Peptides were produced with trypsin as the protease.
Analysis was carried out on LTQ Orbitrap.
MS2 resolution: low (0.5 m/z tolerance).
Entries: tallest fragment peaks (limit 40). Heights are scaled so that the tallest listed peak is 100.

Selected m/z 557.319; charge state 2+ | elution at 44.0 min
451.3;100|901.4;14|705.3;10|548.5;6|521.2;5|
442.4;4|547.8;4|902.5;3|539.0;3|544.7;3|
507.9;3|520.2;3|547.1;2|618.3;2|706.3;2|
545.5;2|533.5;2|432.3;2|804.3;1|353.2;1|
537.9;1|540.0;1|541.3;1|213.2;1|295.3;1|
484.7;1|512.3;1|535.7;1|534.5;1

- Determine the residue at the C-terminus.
  R, arginine.

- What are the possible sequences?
  #1 VLPVSWHNR[Label:13C(6)]: 0.99

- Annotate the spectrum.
  705.3 y(5); 901.4 y(7) +PV; 451.3 y(7)++; 507.9 y(8)++ +L; 442.4 y(7)-H2O++; 548.5 precursor-H2O++; 706.3 y(5) isotope; 902.5 y(7) isotope

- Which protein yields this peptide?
  Lactadherin (Mfge8, P21956), residues 445 to 453.